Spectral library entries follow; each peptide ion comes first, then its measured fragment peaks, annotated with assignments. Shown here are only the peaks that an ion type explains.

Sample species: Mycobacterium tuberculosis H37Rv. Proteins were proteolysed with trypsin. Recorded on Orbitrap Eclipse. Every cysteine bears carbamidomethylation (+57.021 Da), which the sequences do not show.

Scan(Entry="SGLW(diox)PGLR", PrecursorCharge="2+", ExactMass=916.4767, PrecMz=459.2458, x=np.array([143.118, 145.061, 158.093, 159.091, 171.113, 175.119, 221.642, 258.146, 268.166, 332.161, 345.225, 425.252, 442.279, 476.216, 643.324, 660.349, 773.431, 830.461]), intensity=np.array([73, 34, 47, 38, 44, 179, 33, 81, 35, 34, 39, 81, 1000, 29, 222, 248, 100, 38]), label=["internal GL-CO", "b2", "y1-NH3", "imm. W", "internal GL", "y1", "y4 2+", "b3", "internal PGL", "internal LW(diox)", "y3", "y4-NH3", "y4", "b4", "y5-NH3", "y5", "y6", "y7"])
ID confidence: probable, 90%

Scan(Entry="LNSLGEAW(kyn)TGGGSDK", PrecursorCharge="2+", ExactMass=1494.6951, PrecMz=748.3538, x=np.array([129.102, 173.128, 183.113, 200.139, 201.124, 202.082, 211.107, 228.134, 297.156, 298.137, 315.166, 372.190, 406.193, 410.242, 463.216, 520.237, 621.285, 625.787, 668.327, 811.359, 882.395, 1011.437, 1050.449, 1051.439, 1068.460, 1181.536, 1250.569, 1268.574]), intensity=np.array([28, 49, 105, 36, 27, 38, 62, 231, 261, 40, 258, 26, 29, 42, 63, 234, 228, 33, 29, 245, 379, 168, 77, 35, 1000, 214, 33, 273]), label=["y1-H2O", "internal SL-CO", "internal SL-H2O", "a2", "internal SL", "internal NS", "b2-NH3", "b2", "b3-H2O", "b3-NH3", "b3", "internal NSLG", "y4", "b4-H2O", "y5", "y6", "y7", "y13-H2O 2+", "b7-NH3", "y8", "y9", "y10", "y11-H2O", "y11-NH3", "y11", "y12", "y13-H2O", "y13"])
ID confidence: probable, 90%

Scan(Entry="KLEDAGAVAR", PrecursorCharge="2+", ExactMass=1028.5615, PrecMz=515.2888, x=np.array([143.118, 171.113, 175.119, 214.192, 215.139, 224.177, 229.129, 242.186, 243.136, 246.156, 270.145, 353.220, 371.230, 473.285, 486.255, 506.777, 544.322, 642.314, 659.350, 770.380, 788.393, 901.477]), intensity=np.array([68, 38, 192, 55, 182, 54, 67, 47, 28, 55, 36, 52, 42, 186, 43, 155, 421, 38, 351, 83, 1000, 782]), label=["internal AV-CO", "internal AV", "y1", "a2", "internal LE-CO", "b2-H2O", "y2-NH3", "b2", "internal LE", "y2", "b5-H2O 2+", "b3-H2O", "b3", "y5", "b4", "parent-NH3 2+", "y6", "y7-NH3", "y7", "y8-H2O", "y8", "y9"])
ID confidence: secure, 99%

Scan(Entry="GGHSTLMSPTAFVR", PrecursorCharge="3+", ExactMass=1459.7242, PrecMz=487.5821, x=np.array([110.072, 120.081, 158.092, 171.114, 175.120, 185.093, 199.108, 215.141, 274.188, 345.704, 421.261, 422.185, 440.191, 492.299, 535.269, 553.280, 575.344, 593.349, 672.391, 684.324, 690.402, 759.417, 777.434]), intensity=np.array([183, 250, 151, 189, 521, 115, 140, 232, 133, 416, 379, 151, 154, 564, 336, 373, 114, 977, 328, 241, 1000, 197, 359]), label=["imm. H", "imm. F", "y1-NH3", "internal PT-CO", "y1", "internal SP", "internal PT", "internal TL", "y2", "y6 2+", "y3", "b5-H2O", "b5", "y4", "b6-H2O", "b6", "y5-H2O", "y5", "y6-H2O", "b7", "y6", "y7-H2O", "y7"])
ID confidence: secure, 99%